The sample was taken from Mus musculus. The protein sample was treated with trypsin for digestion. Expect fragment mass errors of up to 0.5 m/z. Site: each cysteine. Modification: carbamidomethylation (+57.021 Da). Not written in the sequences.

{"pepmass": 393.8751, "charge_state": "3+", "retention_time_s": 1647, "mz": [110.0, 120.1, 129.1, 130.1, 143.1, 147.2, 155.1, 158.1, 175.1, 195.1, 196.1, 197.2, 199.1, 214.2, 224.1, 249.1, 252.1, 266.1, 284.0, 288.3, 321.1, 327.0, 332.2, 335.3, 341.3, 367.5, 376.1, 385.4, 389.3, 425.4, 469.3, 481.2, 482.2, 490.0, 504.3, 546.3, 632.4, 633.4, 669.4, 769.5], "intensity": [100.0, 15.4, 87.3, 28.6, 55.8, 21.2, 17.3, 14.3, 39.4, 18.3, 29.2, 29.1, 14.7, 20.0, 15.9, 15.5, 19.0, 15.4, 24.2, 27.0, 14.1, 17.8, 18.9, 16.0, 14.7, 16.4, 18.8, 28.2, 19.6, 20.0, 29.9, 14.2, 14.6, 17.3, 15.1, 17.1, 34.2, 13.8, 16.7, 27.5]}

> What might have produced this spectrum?
- NPEGLSLHNAK | 0.98

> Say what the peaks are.
imm. H (110.0), y1-H2O (129.1), y1 (147.2), b2-NH3 or y5+++ (195.1), y6+++ (224.1), y3 (332.2), y6++ (335.3), b3 (341.3), y4 (469.3), b9++ (482.2), y6 (669.4)

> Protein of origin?
Zinc fingers and homeoboxes protein 3 (Zhx3, Q8C0Q2), residues 120 to 130.

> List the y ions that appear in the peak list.
y1, y3, y4 and y6.

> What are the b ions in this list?
b3 and b9.

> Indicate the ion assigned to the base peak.
The ion at m/z 110.0 is imm. H, corresponding to the immonium ion of histidine.